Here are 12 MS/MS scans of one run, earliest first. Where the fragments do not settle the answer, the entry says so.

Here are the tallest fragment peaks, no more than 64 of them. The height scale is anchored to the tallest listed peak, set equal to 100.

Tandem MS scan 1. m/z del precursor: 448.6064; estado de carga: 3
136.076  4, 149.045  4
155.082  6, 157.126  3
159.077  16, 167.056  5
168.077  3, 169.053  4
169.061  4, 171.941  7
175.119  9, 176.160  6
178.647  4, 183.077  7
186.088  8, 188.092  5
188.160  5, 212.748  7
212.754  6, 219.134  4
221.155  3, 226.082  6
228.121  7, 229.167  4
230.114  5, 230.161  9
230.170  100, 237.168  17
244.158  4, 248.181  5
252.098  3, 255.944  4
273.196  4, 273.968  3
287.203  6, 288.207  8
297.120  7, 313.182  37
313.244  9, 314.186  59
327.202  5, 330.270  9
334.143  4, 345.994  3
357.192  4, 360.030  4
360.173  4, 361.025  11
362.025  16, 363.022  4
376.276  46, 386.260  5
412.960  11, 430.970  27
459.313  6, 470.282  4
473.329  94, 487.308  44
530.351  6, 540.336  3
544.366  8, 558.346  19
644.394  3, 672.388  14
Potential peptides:
- K(tmt)EANQAPK(tmt) (75%)
Measured neutral mass: 1342.797 Da
Annotated peaks: y(1) (376.276), y(2) (473.329), y(2)++ (237.168), y(3) (544.366), b(2) (487.308), b(2)++ (244.158), b(3) (558.346), b(4) (672.388), b(2)-NH3 (470.282), b(3)-H2O (540.336), a(1) (330.270), a(2) (459.313), a(3) (530.351), a(4) (644.394), cleaved tag (230.170)

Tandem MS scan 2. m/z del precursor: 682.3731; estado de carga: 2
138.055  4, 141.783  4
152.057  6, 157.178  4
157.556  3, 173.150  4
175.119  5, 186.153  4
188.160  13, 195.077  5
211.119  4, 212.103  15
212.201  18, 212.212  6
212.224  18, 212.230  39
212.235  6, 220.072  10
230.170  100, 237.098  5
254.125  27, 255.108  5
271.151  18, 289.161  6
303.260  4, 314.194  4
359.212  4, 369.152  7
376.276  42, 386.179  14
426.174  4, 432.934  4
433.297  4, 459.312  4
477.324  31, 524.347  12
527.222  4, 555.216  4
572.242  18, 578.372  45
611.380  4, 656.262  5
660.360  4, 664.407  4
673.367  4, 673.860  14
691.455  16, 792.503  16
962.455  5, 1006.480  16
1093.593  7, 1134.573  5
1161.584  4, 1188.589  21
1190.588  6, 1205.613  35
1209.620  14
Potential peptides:
- NRDGETLTTK(tmt) (99%)
Modifications: a TMT 6/10/11-plex tag on K10 | Bonds covered: 7 of 9 | Measured neutral mass: 1362.732 Da
Annotated peaks: y(1) (376.276), y(2) (477.324), y(3) (578.372), y(4) (691.455), y(5) (792.503), y(8) (1093.593), b(2) (271.151), b(3) (386.179), b(5) (572.242), y(2)-H2O (459.312), b(2)-NH3 (254.125), b(3)-NH3 (369.152), b(4)-NH3 (426.174), b(5)-NH3 (555.216), b(6)-NH3 (656.262), p-H2O++ (673.367), p-NH3++ (673.860), cleaved tag (230.170)

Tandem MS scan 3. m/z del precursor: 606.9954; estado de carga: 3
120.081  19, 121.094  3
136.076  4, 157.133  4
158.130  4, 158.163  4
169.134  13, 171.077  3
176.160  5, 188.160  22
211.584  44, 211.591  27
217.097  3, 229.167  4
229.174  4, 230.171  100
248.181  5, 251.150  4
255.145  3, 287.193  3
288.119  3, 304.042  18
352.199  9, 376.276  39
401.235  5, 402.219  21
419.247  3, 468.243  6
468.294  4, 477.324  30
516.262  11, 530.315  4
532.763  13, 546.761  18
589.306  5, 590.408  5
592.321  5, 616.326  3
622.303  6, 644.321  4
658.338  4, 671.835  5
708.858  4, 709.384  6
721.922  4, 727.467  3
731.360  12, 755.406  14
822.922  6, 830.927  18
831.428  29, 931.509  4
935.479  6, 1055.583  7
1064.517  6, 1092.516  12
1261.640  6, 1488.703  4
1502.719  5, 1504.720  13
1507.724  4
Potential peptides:
- (tmt)-GDNQSPIELHTK(tmt), carrying a sodium ion in place of a proton (+21.982 Da) at an undetermined site (85%)
Measured neutral mass: 1817.964 Da
Annotated peaks: y(1) (376.276), y(2) (477.324), y(4) (727.467), y(10)++ (709.384), b(1) (287.193), b(2) (402.219), b(3) (516.262), b(4) (644.321), b(5) (731.360), b(8) (1092.516), b(10)++ (671.835), a(4) (616.326), a(8) (1064.517), int(LHT) (352.199), cleaved tag (230.171)

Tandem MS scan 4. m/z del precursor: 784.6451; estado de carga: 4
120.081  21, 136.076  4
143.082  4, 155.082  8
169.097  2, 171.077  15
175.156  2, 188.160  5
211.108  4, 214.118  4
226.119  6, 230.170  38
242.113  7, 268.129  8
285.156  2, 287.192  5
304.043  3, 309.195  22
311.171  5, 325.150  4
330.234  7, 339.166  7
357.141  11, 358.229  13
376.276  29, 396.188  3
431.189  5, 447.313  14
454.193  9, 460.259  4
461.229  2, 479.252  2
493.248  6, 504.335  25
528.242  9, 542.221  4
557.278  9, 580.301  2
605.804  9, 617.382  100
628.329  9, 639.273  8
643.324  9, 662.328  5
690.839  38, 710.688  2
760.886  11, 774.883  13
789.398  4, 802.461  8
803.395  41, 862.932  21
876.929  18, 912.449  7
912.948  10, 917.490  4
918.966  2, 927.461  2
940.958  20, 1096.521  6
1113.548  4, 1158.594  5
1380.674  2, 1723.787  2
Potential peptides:
- (tmt)-GAP(ox)GDRGEAGPP(ox)GPAGFAGPP(ox)GADGQP(ox)GAK(tmt) (70%)
Measured neutral mass: 3134.551 Da
Annotated peaks: y(1) (376.276), y(2) (447.313), y(3) (504.335), y(4) (617.382), y(4)++ (309.195), y(6) (802.461), y(7) (917.490), y(10) (1158.594), y(11)++ (628.329), b(1) (287.192), b(2) (358.229), b(5) (643.324), b(8)++ (493.248), b(10) (1113.548), b(10)++ (557.278), b(11)++ (605.804), b(12)++ (662.328), b(13) (1380.674), b(13)++ (690.839), b(15)++ (774.883), b(16)++ (803.395), b(17)++ (876.929), b(18)++ (912.449), b(19)++ (940.958), b(10)-NH3 (1096.521), a(2) (330.234), int(P(ox)G-CO) (143.082), int(GP) (155.082), int(PA) (169.097), int(P(ox)G) (171.077), int(PP(ox)) (211.108), int(QP(ox)-CO) (214.118), int(AGP) (226.119), int(QP(ox)) (242.113), int(GPP(ox)) (268.129), int(GPP(ox)G) (325.150), int(AGPP(ox)) (339.166), int(AP(ox)GD) (357.141), int(P(ox)GPAG) (396.188), int(PP(ox)GAD) (454.193), int(P(ox)GADGQ) (542.221), imm(F) (120.081), cleaved tag (230.170), b(18)++ isotope (912.948)

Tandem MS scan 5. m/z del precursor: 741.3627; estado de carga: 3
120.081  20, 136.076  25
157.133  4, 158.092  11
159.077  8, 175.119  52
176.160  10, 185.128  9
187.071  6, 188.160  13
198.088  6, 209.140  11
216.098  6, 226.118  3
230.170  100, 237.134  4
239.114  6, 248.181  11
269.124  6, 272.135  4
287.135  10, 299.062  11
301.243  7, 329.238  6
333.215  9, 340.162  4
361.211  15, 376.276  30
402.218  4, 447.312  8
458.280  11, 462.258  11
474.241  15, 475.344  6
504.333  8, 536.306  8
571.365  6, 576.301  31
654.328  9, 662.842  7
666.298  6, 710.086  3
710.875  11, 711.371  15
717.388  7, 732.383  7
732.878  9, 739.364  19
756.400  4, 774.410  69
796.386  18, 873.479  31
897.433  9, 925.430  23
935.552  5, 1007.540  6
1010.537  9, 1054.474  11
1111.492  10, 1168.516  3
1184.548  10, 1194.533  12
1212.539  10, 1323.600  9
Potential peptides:
- (tmt)-MTNYGEEGTHVGSAAALER (99%)
Modifications: a TMT 6/10/11-plex tag on the N-terminus | Bonds covered: 13 of 18 | Measured neutral mass: 2221.066 Da | Specificity: one end was not made by the enzyme
Annotated peaks: y(1) (175.119), y(7) (717.388), y(8) (774.410), y(9) (873.479), y(10) (1010.537), b(1) (361.211), b(2) (462.258), b(3) (576.301), b(4) (739.364), b(5) (796.386), b(6) (925.430), b(7) (1054.474), b(8) (1111.492), b(9) (1212.539), y(1)-NH3 (158.092), y(2)-NH3 (287.135), y(8)-H2O (756.400), b(9)-H2O (1194.533), b(10)-H2O++ (666.298), a(1) (333.215), a(4) (711.371), a(6) (897.433), a(9) (1184.548), int(AL-CO) (157.133), int(GT) (159.077), int(AL) (185.128), int(GE) (187.071), int(TN-H2O) (198.088), int(HV-CO) (209.140), int(TN) (216.098), int(HV) (237.134), int(TH) (239.114), imm(Y) (136.076), cleaved tag (230.170)

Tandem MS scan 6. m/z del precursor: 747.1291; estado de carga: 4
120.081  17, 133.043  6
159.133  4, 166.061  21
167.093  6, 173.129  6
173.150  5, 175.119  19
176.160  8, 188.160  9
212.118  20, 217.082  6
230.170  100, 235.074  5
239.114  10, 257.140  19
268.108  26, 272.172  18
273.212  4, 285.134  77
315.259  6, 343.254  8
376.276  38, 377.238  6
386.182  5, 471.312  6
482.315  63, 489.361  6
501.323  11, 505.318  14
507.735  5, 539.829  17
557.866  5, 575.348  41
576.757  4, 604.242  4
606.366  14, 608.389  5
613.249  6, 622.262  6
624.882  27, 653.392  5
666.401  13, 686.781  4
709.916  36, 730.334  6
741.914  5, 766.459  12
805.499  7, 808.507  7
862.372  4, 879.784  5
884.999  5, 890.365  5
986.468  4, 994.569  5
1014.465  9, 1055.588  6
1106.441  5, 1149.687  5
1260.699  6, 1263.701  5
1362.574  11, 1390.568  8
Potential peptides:
- FHTVRDEEC(cam)SELSM(ox)VADK(tmt)TEK(tmt) (90%)
Modifications: carbamidomethylation on C9, oxidation on M14, a TMT 6/10/11-plex tag on K18 and a TMT 6/10/11-plex tag on K21 | Bonds covered: 12 of 20 | Measured neutral mass: 2984.487 Da
Annotated peaks: y(1) (376.276), y(2) (505.318), y(3) (606.366), y(4)++ (482.315), y(5)++ (539.829), y(6) (1149.687), y(6)++ (575.348), y(7)++ (624.882), y(9)++ (741.914), b(2) (285.134), b(3) (386.182), b(8) (1014.465), b(8)++ (507.735), b(11) (1390.568), y(9)-CH4SO++ (709.916), b(10)-H2O++ (622.262), b(11)-H2O++ (686.781), a(2) (257.140), a(8) (986.468), a(11) (1362.574), int(SE) (217.082), int(SM(ox)) (235.074), int(HT) (239.114), imm(F) (120.081), imm(C(cam)) (133.043), cleaved tag (230.170)

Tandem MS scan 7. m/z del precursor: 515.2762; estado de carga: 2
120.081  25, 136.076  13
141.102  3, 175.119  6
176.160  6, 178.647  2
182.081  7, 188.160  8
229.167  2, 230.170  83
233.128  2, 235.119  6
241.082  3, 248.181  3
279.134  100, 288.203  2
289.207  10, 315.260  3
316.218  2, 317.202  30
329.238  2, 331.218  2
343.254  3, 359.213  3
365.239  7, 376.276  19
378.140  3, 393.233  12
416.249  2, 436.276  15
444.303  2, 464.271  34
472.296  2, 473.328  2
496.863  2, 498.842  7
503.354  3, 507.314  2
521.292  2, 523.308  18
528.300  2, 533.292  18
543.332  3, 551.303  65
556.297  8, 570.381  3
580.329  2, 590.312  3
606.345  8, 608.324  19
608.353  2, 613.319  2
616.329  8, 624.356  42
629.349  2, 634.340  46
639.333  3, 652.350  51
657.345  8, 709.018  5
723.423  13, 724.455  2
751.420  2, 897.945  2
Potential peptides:
- (tmt)-SFSTVPY (95%)
Modifications: a TMT 6/10/11-plex tag on the N-terminus | Bonds covered: 6 of 6 | Measured neutral mass: 1028.538 Da | Specificity: one end was not made by the enzyme
Annotated peaks: y(1) (182.081), y(2) (279.134), b(1) (317.202), b(2) (464.271), b(3) (551.303), b(4) (652.350), b(5) (751.420), b(3)-H2O (533.292), b(4)-H2O (634.340), a(1) (289.207), a(2) (436.276), a(3) (523.308), a(4) (624.356), a(5) (723.423), imm(F) (120.081), imm(Y) (136.076), cleaved tag (230.170)

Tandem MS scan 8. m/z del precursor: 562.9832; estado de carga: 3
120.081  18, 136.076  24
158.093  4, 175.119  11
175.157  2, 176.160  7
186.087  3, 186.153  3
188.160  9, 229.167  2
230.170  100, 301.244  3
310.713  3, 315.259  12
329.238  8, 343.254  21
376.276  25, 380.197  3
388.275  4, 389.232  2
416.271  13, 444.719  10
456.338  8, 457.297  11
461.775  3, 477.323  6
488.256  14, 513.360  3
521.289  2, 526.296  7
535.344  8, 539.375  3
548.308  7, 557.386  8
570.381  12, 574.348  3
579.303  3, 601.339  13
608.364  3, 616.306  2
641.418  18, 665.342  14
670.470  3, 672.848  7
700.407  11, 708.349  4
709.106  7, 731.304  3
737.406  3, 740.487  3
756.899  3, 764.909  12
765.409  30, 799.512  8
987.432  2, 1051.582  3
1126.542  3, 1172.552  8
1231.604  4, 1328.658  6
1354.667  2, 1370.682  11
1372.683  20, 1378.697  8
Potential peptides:
- (tmt)-LITLEEEMTK(tmt) with a sodium ion in place of a proton (+21.982 Da); the site is not settled (90%)
Measured neutral mass: 1685.928 Da
Annotated peaks: y(1) (376.276), y(2) (477.323), y(3) (608.364), y(4) (737.406), y(5)++ (444.719), y(8) (1231.604), y(8)++ (616.306), y(9)++ (672.848), b(1) (343.254), b(2) (456.338), b(3) (557.386), b(4) (670.470), b(5) (799.512), b(3)-H2O (539.375), a(1) (315.259), cleaved tag (230.170)

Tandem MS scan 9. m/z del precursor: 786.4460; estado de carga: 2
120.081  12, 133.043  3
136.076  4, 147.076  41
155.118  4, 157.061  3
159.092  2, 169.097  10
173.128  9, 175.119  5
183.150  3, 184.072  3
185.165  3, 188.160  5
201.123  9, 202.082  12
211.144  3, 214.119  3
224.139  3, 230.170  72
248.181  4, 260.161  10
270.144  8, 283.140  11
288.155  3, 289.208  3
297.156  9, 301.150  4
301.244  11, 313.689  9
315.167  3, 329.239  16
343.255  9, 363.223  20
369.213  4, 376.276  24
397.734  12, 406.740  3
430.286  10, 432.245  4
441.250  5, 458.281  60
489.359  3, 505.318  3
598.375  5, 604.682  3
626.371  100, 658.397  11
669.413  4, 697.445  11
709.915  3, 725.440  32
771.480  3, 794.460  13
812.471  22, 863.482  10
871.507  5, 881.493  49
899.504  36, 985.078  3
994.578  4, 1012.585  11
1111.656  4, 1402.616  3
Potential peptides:
- (tmt)-VEPAVSSIVNSIQ (99%)
Modifications: a TMT 6/10/11-plex tag on the N-terminus | Bonds covered: 10 of 12 | Measured neutral mass: 1570.877 Da | Specificity: one end was not made by the enzyme
Annotated peaks: y(1) (147.076), y(2) (260.161), b(1) (329.239), b(2) (458.281), b(4) (626.371), b(5) (725.440), b(6) (812.471), b(7) (899.504), b(8) (1012.585), b(9) (1111.656), b(6)-H2O (794.460), b(7)-H2O (881.493), b(8)-H2O (994.578), a(1) (301.244), a(2) (430.286), a(4) (598.375), a(5) (697.445), a(7) (871.507), int(PA) (169.097), int(SI-CO) (173.128), int(NS-H2O) (184.072), int(SI) (201.123), int(NS) (202.082), int(VN) (214.119), int(SSI-H2O) (270.144), int(VNS-H2O) (283.140), int(SSI) (288.155), int(NSI-H2O) (297.156), int(VNS) (301.150), int(NSI) (315.167), cleaved tag (230.170)

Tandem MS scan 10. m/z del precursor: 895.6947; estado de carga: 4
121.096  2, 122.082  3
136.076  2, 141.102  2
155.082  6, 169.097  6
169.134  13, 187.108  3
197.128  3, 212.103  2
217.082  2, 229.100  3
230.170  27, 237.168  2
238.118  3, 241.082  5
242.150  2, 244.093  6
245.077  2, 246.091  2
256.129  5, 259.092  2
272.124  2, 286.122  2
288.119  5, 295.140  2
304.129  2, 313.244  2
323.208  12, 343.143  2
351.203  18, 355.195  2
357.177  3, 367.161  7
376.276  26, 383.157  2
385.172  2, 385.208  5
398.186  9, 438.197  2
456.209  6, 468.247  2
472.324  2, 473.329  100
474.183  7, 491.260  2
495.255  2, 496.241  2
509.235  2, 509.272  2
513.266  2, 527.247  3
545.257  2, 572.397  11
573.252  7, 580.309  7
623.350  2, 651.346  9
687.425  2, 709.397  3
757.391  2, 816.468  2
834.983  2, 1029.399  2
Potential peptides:
- IQDVGLMPMGGMVPGPVSAAAPASEAAEEEDVPK(tmt) (90%)
Modifications: a TMT 6/10/11-plex tag on K34 | Bonds covered: 9 of 33 | Measured neutral mass: 3578.750 Da
Annotated peaks: y(1) (376.276), y(2) (473.329), y(2)++ (237.168), y(3) (572.397), y(4) (687.425), y(5) (816.468), b(2) (242.150), b(3) (357.177), b(5) (513.266), b(7) (757.391), b(5)-H2O (495.255), b(5)-NH3 (496.241), int(PAS-H2O) (238.118), int(MGG) (246.091), int(PAS) (256.129), int(DVG) (272.124), int(PMG) (286.122), int(ASE) (288.119), int(PMGG) (343.143), int(VPGP) (351.203), int(PVSA) (355.195), int(PASE) (385.172), int(DVGL) (385.208), int(PASEA) (456.209), int(PMGGM) (474.183), int(PGPVSA) (509.272), int(PASEAA) (527.247), int(PMGGMV) (573.252), cleaved tag (230.170)

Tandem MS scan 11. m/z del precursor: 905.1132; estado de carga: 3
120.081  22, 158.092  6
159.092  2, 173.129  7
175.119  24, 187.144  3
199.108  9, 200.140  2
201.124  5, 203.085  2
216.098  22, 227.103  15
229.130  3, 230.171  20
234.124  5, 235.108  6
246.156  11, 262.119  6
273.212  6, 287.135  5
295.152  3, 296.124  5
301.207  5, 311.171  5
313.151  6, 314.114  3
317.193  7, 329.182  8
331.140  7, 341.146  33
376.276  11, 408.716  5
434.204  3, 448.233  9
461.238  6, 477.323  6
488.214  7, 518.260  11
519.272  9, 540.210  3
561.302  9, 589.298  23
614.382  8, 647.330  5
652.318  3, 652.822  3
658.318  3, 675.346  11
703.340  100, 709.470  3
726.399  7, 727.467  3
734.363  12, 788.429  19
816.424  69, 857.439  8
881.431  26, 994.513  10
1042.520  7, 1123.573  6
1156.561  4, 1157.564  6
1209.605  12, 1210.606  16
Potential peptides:
- (tmt)-AC(cam)GANLPENFSISQ(deam)IFSQAMAAR (60%)
- (tmt)-AC(cam)GANLPEN(deam)FSISQIFSQAMAAR (25%)
- (tmt)-AC(cam)GANLPENFSISQIFSQAMAAR at M+1 (5%)
Measured neutral mass: 2712.318 Da
Annotated peaks for the leading candidate: y(1) (175.119), y(2) (246.156), y(3) (317.193), y(4) (448.233), y(5) (519.272), y(6) (647.330), y(7) (734.363), y(8) (881.431), y(9) (994.513), b(1) (301.207), b(2) (461.238), b(3) (518.260), b(4) (589.298), b(5) (703.340), b(6) (816.424), b(8) (1042.520), b(9) (1156.561), y(1)-NH3 (158.092), y(2)-NH3 (229.130), a(1) (273.212), a(4) (561.302), a(5) (675.346), a(6) (788.429), int(SI-CO) (173.129), int(PE-CO) (199.108), int(SI) (201.124), int(AM) (203.085), int(SQ) (216.098), int(PE) (227.103), int(NF-CO) (234.124), int(FS) (235.108), int(NF) (262.119), int(SQA) (287.135), int(PEN) (341.146), int(FSQA) (434.204), int(PENF) (488.214), imm(F) (120.081), cleaved tag (230.171), b(9) isotope (1157.564)

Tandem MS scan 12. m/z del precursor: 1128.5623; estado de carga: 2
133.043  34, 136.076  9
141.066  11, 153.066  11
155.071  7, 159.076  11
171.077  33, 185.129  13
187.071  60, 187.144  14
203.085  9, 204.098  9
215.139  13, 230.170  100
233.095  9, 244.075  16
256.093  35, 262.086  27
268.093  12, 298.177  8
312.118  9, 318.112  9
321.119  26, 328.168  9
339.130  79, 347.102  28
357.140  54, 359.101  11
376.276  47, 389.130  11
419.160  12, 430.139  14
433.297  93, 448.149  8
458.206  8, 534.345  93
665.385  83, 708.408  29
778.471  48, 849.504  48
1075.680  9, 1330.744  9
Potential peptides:
- ADC(cam)TITMADSDLLALMTGK(tmt) (99%)
Modifications: carbamidomethylation on C3 and a TMT 6/10/11-plex tag on K19 | Bonds covered: 10 of 18 | Measured neutral mass: 2255.110 Da
Annotated peaks: y(1) (376.276), y(2) (433.297), y(3) (534.345), y(4) (665.385), y(5) (778.471), y(6) (849.504), y(8) (1075.680), b(2) (187.071), b(3) (347.102), b(4) (448.149), b(4)-H2O (430.139), a(2) (159.076), int(LA) (185.129), int(TI-CO) (187.144), int(MA) (203.085), int(TI) (215.139), int(TM) (233.095), int(C(cam)T-H2O) (244.075), int(C(cam)T) (262.086), int(MAD) (318.112), int(ADSD) (389.130), int(TMAD) (419.160), imm(C(cam)) (133.043), cleaved tag (230.170)

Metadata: Sampled organism(s): Mus musculus. Conditions of this sample: material: liver. Digestion protease: trypsin. Recorded on Q Exactive HF.